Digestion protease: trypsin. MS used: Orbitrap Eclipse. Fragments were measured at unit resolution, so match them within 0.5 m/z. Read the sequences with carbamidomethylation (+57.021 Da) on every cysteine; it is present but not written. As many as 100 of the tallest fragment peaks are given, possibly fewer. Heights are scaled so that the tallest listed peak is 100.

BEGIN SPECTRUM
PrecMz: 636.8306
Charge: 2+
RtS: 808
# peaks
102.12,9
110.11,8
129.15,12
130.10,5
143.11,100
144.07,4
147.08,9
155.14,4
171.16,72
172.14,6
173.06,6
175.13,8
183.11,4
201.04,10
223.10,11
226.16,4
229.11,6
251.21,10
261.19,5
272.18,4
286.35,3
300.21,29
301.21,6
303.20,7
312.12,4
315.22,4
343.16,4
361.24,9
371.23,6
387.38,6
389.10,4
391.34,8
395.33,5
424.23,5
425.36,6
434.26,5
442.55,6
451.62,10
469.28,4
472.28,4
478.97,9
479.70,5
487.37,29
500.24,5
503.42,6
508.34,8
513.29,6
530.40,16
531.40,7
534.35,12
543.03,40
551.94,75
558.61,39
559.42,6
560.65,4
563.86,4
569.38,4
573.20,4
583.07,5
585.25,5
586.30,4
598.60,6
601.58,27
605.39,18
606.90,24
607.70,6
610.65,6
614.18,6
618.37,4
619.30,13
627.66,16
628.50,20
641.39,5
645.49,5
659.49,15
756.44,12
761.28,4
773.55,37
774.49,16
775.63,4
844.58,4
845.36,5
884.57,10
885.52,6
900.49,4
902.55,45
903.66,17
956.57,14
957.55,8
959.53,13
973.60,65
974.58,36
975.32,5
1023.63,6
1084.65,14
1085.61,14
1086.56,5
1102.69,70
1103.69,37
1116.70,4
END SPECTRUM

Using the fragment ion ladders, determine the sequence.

The precursor m/z of 636.8306 at charge 2+ translates to a neutral mass of 1271.647 Da.

For the y series, read from the C-terminus and start from water plus a proton (19.018):
y1 147.08: +128.06 = K/Q
y2 303.20: +156.12 = R
y4 530.40: +227.20 = tentatively A + R, or K/Q + V, or L/I + N, order unknown
y5 659.49: +129.09 = E
y6 773.55: +114.06 = N
y7 902.55: +129.00 = E
y8 973.60: +71.05 = A
y9 1102.69: +129.09 = E
Between the last y ion and the whole peptide (MH+): 169.96 = tentatively A + V, or G + L/I, order unknown

b series, read from the N-terminus, beginning at a proton (1.007):
b2 171.16: +170.15 = tentatively A + V, or G + L/I, order unknown
b3 300.21: +129.05 = E
b4 371.23: +71.02 = A
b5 500.24: +129.01 = E

Together the steps give <gap 170.15>EAENE<gap 227.20>R(K/Q), with each open stretch written as its mass.

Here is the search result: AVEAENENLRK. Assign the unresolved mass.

The gap of 170.15 is AV, calculated 170.106.
The gap of 227.20 is NL, calculated 227.127.
Peptide mass: 1271.647 Da (calculated).

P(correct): 0.99
Peak assignments: a2 = 143.11 | y9++ = 551.94 | b2 = 171.16 | y9 = 1102.69 | y8 = 973.60 | y7 = 902.55 | y9-H2O++ = 543.03 | y9 13C = 1103.69 | y6 = 773.55 | y8 13C = 974.58 | b3 = 300.21 | y8++ = 487.37 | y10++ = 601.58 | y7 13C = 903.66 | y6 13C = 774.49 | y4 = 530.40 | y5 = 659.49 | y9-NH3 = 1085.61 | y8-NH3 = 956.57 | y9-H2O = 1084.65 | y1-H2O = 129.15 | y6-NH3 = 756.44 | y7-H2O = 884.57 | y1 = 147.08 | y8-NH3 13C = 957.55 | y2 = 303.20 | y4 13C = 531.40 | b4 = 371.23 | y5-H2O = 641.39 | y9-NH3 13C = 1086.56 | b5 = 500.24 | a3 = 272.18 | a5 = 472.28 | y2-NH3 = 286.35